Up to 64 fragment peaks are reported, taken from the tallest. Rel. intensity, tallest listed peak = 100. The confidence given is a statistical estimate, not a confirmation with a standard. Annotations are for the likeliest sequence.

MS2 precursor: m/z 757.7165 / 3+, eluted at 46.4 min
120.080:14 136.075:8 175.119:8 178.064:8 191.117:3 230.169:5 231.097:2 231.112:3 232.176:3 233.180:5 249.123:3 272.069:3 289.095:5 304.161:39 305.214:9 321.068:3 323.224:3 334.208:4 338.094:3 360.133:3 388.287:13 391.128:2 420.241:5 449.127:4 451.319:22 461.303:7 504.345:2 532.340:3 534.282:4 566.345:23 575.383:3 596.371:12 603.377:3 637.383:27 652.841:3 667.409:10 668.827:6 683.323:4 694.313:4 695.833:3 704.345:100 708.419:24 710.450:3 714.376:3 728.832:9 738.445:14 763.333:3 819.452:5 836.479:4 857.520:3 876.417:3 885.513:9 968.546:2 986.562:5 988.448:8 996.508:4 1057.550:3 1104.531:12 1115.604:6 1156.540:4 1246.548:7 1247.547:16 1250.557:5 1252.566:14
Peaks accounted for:
- y1 +K(tmtpro), 451.32
- y2 +D, 566.35
- y3 +A, 637.38
- y4 +A, 708.42
- y5 +Q, 836.48
- y6 +C(cam), 996.51
- y7 +C(cam), 1156.54
- b2 +YK(tmtpro), 596.37
- b3 +A, 667.41
- b3^2, 334.21
- b4 +A, 738.45
- b5 +F, 885.51
- b6 +T, 986.56
- b7 +E, 1115.60
- y5-NH3, 819.45
- b6-H2O, 968.55
- a4, 710.45
- a5, 857.52
- int C(cam)QA, 360.13
- int TEC(cam), 391.13
- int C(cam)C(cam)Q, 449.13
- int K(tmtpro)AA, 575.38
- imm(F), 120.08
- imm(Y), 136.08
- whole tag, 305.21
Putative peptide: YK(tmtpro)AAFTEC(cam)C(cam)QAADK(tmtpro) (99%)
Modified residues: a TMTpro tag on K2, carbamidomethylation on C8, carbamidomethylation on C9 and a TMTpro tag on K14
Elemental formula: C86[13C]14H157N21[15N]4O30S2
Precursor mass error: -1.9 ppm
Explained intensity: 40%
Bonds covered: 12 of 13
Organism: Homo sapiens
Measured neutral mass: 2270.128 Da
Stretches of unproven order: Y1-K2

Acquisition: The sample originates from Homo sapiens. Enzymatic digestion was performed using trypsin. Instrument: Orbitrap Exploris 480, HCD.